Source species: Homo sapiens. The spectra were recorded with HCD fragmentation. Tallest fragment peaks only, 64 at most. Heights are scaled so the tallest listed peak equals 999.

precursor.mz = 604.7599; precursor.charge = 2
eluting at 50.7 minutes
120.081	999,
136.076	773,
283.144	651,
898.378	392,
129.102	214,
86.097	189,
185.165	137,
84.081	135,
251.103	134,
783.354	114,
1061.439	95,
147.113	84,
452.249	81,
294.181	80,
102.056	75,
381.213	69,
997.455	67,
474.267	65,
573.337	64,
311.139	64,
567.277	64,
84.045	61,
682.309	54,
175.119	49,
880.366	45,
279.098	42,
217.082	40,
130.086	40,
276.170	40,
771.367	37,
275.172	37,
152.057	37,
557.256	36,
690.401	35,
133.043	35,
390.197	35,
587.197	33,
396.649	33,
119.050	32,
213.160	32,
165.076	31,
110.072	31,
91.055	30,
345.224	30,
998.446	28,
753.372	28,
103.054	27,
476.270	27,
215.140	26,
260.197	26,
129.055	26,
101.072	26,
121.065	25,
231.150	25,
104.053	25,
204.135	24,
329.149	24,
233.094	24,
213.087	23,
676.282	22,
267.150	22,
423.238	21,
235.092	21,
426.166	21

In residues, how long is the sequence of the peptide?
Residues: 10.

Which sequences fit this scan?
- FYDTDDASFK - secure

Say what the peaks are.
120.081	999 F immonium,
136.076	773 Y immonium,
283.144	651 a2,
898.378	392 y8,
129.102	214 y1-H2O,
86.097	189 ?,
185.165	137 ?,
84.081	135 K-NH3 immonium,
251.103	134 int(YD-CO),
783.354	114 y7,
1061.439	95 y9,
147.113	84 y1,
452.249	81 y4,
294.181	80 y2,
102.056	75 ?,
381.213	69 y3,
997.455	67 ?,
474.267	65 ?,
573.337	64 ?,
311.139	64 b2,
567.277	64 y5,
84.045	61 ?,
682.309	54 y6,
175.119	49 ?,
880.366	45 y8-H2O,
279.098	42 int(YD),
217.082	40 int(DT),
130.086	40 y1-NH3,
276.170	40 y2-H2O,
771.367	37 ?,
275.172	37 ?,
152.057	37 ?,
557.256	36 ?,
690.401	35 ?,
133.043	35 ?,
390.197	35 ?,
587.197	33 ?,
396.649	33 ?,
119.050	32 ?,
213.160	32 ?,
165.076	31 ?,
110.072	31 ?,
91.055	30 ?,
345.224	30 ?,
998.446	28 ?,
753.372	28 ?,
103.054	27 ?,
476.270	27 ?,
215.140	26 ?,
260.197	26 ?,
129.055	26 ?,
101.072	26 ?,
121.065	25 ?,
231.150	25 ?,
104.053	25 ?,
204.135	24 ?,
329.149	24 ?,
233.094	24 ?,
213.087	23 ?,
676.282	22 ?,
267.150	22 ?,
423.238	21 ?,
235.092	21 ?,
426.166	21 b3

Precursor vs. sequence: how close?
Error in ppm: +1.6 (calculated m/z 604.7589).

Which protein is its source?
CD302 antigen (CD302, Q8IX05), residues 94 to 103.